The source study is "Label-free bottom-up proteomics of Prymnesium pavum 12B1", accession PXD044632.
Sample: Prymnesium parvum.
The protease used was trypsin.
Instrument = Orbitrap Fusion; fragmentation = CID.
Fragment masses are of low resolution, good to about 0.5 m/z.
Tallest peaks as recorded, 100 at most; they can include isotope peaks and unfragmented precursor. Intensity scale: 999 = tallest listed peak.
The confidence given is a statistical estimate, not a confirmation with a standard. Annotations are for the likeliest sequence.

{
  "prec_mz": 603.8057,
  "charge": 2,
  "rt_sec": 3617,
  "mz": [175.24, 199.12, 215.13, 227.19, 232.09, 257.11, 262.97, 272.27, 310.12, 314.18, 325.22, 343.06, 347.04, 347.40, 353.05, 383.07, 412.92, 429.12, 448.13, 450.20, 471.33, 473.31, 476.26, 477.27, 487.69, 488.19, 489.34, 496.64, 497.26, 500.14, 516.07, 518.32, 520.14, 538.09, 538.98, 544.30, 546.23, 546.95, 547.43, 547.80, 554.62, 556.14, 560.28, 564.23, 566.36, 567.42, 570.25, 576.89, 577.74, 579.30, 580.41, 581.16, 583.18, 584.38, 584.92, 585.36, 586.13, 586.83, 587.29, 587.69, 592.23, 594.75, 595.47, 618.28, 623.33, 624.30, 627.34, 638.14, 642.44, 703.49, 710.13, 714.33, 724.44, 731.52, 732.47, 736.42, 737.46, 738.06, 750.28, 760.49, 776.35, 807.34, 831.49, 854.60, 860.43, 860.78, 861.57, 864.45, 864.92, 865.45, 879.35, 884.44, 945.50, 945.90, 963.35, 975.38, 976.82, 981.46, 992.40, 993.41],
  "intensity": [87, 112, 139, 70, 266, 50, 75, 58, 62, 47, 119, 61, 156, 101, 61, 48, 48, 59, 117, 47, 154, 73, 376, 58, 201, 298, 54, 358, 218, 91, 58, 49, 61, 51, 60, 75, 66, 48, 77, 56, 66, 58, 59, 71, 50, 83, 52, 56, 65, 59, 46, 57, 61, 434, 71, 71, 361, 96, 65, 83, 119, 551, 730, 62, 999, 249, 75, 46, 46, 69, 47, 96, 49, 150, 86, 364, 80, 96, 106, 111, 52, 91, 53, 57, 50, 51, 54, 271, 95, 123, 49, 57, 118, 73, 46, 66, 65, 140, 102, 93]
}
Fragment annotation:
y5: 623.33
precursor-18(2+): 594.75
b5: 584.38
y4: 476.26
y6: 736.42
y8(2+): 496.64
y7: 864.45
y2: 232.09
y5 isotope: 624.30
b4: 471.33
b6: 731.52
b2: 215.13
b3-18: 325.22
y8: 992.40
b6-17: 714.33
y1: 175.24
b6 isotope: 732.47
b5-17: 567.42
y6 isotope: 737.46
a6: 703.49
y4 isotope: 477.27
b5-18: 566.36
b7: 860.43
Best hit: LTQQLFEDGR (0.99)
Modifications: none
Calculated mass: 1205.6041 Da
Precursor error: -6.0 ppm
Backbone bonds with an ion: 8 of 9
Source protein: Nudix hydrolase domain-containing protein (AB1Y20_000081, A0AB34K7Y6)
Organism: Prymnesium parvum
Precursor neutral mass: 1205.597 Da
Order taken from the database: L1-T2